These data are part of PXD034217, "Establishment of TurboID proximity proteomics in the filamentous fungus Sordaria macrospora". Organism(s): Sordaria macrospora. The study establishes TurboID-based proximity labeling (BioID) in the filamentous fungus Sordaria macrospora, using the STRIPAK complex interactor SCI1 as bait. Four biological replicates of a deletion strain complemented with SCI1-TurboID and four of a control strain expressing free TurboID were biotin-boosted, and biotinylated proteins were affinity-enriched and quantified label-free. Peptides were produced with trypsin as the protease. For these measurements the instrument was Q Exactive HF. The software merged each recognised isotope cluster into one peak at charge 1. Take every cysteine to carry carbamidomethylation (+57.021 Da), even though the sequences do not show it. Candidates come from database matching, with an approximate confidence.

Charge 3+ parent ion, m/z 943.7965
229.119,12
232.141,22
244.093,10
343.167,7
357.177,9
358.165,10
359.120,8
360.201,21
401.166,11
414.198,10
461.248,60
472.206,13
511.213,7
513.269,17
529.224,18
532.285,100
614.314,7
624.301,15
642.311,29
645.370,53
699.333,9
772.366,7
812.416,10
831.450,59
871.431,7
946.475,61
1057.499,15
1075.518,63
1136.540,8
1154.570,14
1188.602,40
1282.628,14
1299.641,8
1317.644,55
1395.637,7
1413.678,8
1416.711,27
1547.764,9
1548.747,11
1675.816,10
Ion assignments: 232.141 -> y2 +GR; 360.201 -> y3 +Q; 461.248 -> y4 +T; 532.285 -> y5 +A; 645.370 -> y6 +L; 831.450 -> y7 +W; 946.475 -> y8 +D; 1075.518 -> y9 +E; 1188.602 -> y10 +L; 1317.644 -> y11 +E; 1416.711 -> y12 +V; 1547.764 -> y13 +M; 1675.816 -> y14 +Q; 401.166 -> b4; 472.206 -> b5 +A; 529.224 -> b6 +G; 642.311 -> b7 +I; 699.333 -> b8 +G; 812.416 -> b9 +L; 1154.570 -> b12 +ENV; 1282.628 -> b13 +Q; 1413.678 -> b14 +M; 1057.499 -> y9-H2O; 1299.641 -> y11-H2O; 511.213 -> b6-H2O; 624.301 -> b7-H2O; 614.314 -> a7; 229.119 -> int(DI); 244.093 -> int(EN); 357.177 -> int(LEN); 414.198 -> int(GLEN)
Top hit: GDIDAGIGLENVQMVELEDWLATQGR 99%
Formula: C121H193N33O43S | Monoisotopic mass: 2828.3651 Da | Share of listed intensity explained: 91% | Backbone bonds with an ion: 19 of 25 | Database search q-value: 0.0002 | From protein: 4-amino-5-hydroxymethyl-2-methylpyrimidine phosphate synthase (SMACR_07852, A0A8S8ZRN8) | Measured neutral mass: 2828.368 Da | Stretches of unproven order: G1-D4, E10-V12, G25-R26